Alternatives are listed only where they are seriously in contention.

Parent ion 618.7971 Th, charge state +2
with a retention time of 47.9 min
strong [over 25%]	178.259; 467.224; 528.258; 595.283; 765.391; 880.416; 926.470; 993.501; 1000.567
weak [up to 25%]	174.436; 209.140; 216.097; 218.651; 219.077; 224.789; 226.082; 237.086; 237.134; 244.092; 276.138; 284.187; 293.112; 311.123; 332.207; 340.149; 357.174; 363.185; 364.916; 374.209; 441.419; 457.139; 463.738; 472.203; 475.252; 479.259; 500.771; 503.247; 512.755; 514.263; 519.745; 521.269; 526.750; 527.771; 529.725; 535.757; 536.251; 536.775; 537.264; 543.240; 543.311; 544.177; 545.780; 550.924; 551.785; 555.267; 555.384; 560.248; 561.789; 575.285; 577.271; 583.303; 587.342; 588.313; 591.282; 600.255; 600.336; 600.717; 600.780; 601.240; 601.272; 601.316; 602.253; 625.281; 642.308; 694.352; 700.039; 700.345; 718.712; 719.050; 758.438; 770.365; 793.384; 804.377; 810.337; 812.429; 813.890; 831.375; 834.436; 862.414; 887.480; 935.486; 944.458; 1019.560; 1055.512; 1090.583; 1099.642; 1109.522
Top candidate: NELDAVQREY, 99%
Chemical formula: C52H81N15O20; Calculated monoisotopic mass: 1235.5782 Da; Neutral mass: 1235.580 Da
Assignments: {"528.258": "b9++", "595.283": "y4", "467.224": "y3", "880.416": "y7", "993.501": "y8", "926.470": "b8", "765.391": "y6", "694.352": "y5", "642.308": "b6", "1055.512": "b9", "357.174": "b3", "293.112": "y2-H2O", "543.240": "b5", "770.365": "b7", "472.203": "b4", "463.738": "b8++", "244.092": "b2", "226.082": "b2-H2O", "519.745": "b9-NH3++", "577.271": "y4-H2O", "625.281": "b6-NH3", "311.123": "y2", "216.097": "a2", "340.149": "b3-NH3"}

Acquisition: The analysed material came from Homo sapiens. The sample: material: brain tumor tissue; clinical group: medulloblastoma; extract: HLA class I immunoprecipitation (W6/32). These are peptides measured without any protease digest. Acquisition: CID on Orbitrap Fusion Lumos.